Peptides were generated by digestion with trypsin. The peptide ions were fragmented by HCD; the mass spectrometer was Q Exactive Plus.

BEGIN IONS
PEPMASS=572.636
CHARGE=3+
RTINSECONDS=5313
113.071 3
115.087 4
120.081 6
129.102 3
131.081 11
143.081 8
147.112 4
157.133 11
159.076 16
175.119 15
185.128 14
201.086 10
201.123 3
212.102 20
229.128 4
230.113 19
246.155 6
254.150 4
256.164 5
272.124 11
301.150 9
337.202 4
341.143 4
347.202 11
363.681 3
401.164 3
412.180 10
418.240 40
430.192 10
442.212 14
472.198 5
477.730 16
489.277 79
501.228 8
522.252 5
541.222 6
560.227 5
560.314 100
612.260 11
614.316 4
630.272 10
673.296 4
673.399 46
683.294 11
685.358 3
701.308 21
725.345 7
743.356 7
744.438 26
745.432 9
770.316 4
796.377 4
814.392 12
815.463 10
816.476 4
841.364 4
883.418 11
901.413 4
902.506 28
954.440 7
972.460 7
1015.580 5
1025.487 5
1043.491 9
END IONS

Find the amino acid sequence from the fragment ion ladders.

A neutral mass of 1714.886 Da follows from the precursor at m/z 572.636 with charge 3+.

Starting from water plus a proton (19.018), the y series reads from the C-terminus:
y1 175.119: +156.101 = R
y2 246.155: +71.036 = A
y3 347.202: +101.047 = T
y4 418.240: +71.038 = A
y5 489.277: +71.037 = A
y6 560.314: +71.037 = A
y7 673.399: +113.085 = L/I
y8 744.438: +71.039 = A
y10 902.506: +158.068 = a gap, perhaps A + S, or G + T
y11 1015.580: +113.074 = L/I
The gap from the last y ion to the whole peptide (MH+) is 700.31, which corresponds to a stretch of undetermined residues

Beginning at a proton (1.007), read the b ions from the N-terminus:
b2 159.076: +158.069 = a gap, perhaps A + S, or G + T
b3 230.113: +71.037 = A
b4 301.150: +71.037 = A
b5 430.192: +129.042 = E
b6 501.228: +71.036 = A
b7 630.272: +129.044 = E
b8 701.308: +71.036 = A
b9 814.392: +113.084 = L/I
b11 972.460: +158.068 = a gap, perhaps A + S, or G + T
b12 1043.491: +71.031 = A

Sequence with mass gaps: [gap 158.069]AAEAEAL[gap 158.068]ALAAATAR. Leu and Ile weigh the same, so both are written L.

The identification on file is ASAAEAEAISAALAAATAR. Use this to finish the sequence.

158.069: AS, 158.069 by calculation
158.068: SA, 158.069 by calculation
Total: 1714.885 Da calculated, 1714.886 Da from the precursor.

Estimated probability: 0.99
Assignments:
  175.119 y1
  246.155 y2
  347.202 y3
  418.240 y4
  489.277 y5
  560.314 y6
  673.399 y7
  337.202 y7^2+
  744.438 y8
  902.506 y10
  1015.580 y11
  159.076 b2
  230.113 b3
  301.150 b4
  430.192 b5
  501.228 b6
  630.272 b7
  701.308 b8
  814.392 b9
  972.460 b11
  1043.491 b12
  229.128 y2-17
  212.102 b3-18
  412.180 b5-18
  612.260 b7-18
  683.294 b8-18
  796.377 b9-18
  883.418 b10-18
  1025.487 b12-18
  131.081 a2
  115.087 AA-28 internal
  143.081 AA internal
  157.133 AI-28 internal
  185.128 AI internal
  201.086 AE internal
  201.123 IS internal
  256.164 AAL internal
  272.124 AAE internal
  401.164 AEAE internal